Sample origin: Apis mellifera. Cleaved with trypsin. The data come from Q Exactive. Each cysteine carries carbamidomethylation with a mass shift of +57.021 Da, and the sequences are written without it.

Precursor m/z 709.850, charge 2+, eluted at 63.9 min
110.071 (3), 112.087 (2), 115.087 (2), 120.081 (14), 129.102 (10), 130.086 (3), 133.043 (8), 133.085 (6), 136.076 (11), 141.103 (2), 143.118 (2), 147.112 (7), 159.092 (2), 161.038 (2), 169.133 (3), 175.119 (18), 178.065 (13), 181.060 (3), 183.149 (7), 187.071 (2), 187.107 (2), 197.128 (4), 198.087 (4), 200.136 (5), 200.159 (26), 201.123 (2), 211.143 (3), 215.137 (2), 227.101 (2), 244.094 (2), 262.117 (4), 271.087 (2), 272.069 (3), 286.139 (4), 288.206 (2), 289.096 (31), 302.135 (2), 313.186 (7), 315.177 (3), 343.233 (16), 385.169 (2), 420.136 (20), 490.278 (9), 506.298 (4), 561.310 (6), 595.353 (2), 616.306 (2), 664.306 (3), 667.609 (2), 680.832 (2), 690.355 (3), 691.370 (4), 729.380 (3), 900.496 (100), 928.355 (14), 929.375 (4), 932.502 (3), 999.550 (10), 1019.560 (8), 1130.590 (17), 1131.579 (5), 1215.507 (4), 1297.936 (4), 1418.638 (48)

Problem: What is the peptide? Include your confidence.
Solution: CQMVPIEWVTR
Chance of being right: 99%

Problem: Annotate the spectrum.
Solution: 112.087 (imm(R-NH3)), 133.043 (a1), 159.092 (imm(W)), 169.133 (int(VP-CO)), 175.119 (y1), 183.149 (int(PI-CO)), 197.128 (int(VP)), 201.123 (int(VT)), 211.143 (int(PI)), 271.087 (b2-H2O), 272.069 (b2-NH3), 289.096 (b2), 420.136 (b3), 561.310 (y4), 690.355 (y5), 900.496 (y7), 999.550 (y8), 1130.590 (y9)